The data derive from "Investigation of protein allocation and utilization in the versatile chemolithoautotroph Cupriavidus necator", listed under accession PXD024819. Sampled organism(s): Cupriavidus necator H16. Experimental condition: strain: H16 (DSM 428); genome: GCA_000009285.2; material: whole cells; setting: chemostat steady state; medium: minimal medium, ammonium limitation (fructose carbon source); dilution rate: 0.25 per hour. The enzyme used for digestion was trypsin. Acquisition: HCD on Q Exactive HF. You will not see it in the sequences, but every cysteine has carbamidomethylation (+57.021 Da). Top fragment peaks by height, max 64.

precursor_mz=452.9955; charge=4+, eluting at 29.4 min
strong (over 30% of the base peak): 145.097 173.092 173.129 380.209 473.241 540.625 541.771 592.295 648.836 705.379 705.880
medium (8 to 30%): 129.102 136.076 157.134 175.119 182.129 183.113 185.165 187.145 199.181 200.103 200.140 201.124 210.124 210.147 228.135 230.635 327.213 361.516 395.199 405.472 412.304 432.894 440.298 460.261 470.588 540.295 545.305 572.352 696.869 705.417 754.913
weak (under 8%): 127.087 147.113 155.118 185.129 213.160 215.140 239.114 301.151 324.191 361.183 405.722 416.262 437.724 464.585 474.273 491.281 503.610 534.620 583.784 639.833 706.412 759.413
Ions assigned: 145.097 a2, 592.295 y10++, 648.836 y11++, 705.880 y12++ isotope, 705.379 y12++, 541.771 y9++, 173.092 b2, 380.209 y6++, 473.241 y8++, 200.140 internal-QV-CO, 754.913 y13++, 395.199 y10+++, 361.516 y9+++, 470.588 y12+++, 185.165 internal-VL-CO, 175.119 y1, 200.103 internal-AQ, 432.894 y11+++, 230.635 y3++, 460.261 y3, 187.145 internal-LT-CO, 228.135 internal-QV, 157.134 internal-LA-CO, 696.869 y12-NH3++, 213.160 internal-VL, 301.151 b3, 583.784 y10-NH3++, 759.413 y6, 239.114 internal-TH, 215.140 internal-LT, 437.724 y7++, 639.833 y11-H2O++, 503.610 y13+++, 185.129 internal-LA
Assignment: TAQVLLTHADLADRER - secure
Molecular formula: C76H129N25O26
Calculated monoisotopic mass: 1807.9541 Da
Bond coverage: 11 of 15
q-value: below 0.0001
Protein match: Glutamate 5-kinase (proB, Q0K6P7)
Position in protein: 102-117
Order not fixed by the main ion series: T1-A2, L11-D13, R14-E15